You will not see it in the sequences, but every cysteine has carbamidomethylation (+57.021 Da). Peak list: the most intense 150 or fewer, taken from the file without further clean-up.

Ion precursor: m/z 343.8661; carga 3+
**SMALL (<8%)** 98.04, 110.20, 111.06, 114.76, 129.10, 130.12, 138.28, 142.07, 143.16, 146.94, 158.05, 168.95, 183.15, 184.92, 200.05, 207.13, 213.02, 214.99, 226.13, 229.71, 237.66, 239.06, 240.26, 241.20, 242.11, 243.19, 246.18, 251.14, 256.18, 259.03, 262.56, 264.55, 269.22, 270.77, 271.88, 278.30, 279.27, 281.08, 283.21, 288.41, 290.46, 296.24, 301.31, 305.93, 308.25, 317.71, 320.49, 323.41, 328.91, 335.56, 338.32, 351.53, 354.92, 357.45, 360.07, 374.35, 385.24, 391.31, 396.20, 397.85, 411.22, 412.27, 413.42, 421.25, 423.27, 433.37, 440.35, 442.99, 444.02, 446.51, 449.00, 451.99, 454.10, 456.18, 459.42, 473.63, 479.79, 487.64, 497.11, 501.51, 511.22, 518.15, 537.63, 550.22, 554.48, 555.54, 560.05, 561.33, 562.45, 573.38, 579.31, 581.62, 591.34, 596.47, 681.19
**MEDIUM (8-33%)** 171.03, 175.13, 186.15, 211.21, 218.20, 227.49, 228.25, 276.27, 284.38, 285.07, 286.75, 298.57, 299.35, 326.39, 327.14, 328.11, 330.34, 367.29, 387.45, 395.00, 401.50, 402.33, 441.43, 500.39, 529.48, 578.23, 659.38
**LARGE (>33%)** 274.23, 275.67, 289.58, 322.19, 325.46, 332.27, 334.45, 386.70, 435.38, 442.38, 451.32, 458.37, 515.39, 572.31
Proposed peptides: {"KEISHIFR": 0.99}
Modifications: none
Monoisotopic mass: 1028.5767 Da
Backbone bonds with an ion: 7 of 7
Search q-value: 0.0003
Marked peaks: 451.32 [y7^2+], 458.37 [b4], 435.38 [y3], 322.19 [y2], 386.70 [y6^2+], 572.31 [y4], 286.75 [y4^2+], 659.38 [y5], 218.20 [y3^2+], 175.13 [y1], 186.15 [b3^2+], 330.34 [y5^2+], 459.42 [b4 iso1], 573.38 [y4 iso1]

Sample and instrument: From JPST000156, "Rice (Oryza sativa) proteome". The sample was taken from Oryza sativa. Shotgun proteogenomics of undifferentiated cultured rice cells to build a proteome database that maps peptides to the rice genome and finds novel gene features. Tryptic digests were analysed unfractionated or after strong cation exchange or isoelectric focusing fractionation. Conditions of this sample: material: undifferentiated cultured cells; extract: tryptic digest. Proteins were subjected to digestion with trypsin. Which instrument? LTQ Orbitrap. Expect fragment mass errors of up to 0.5 m/z.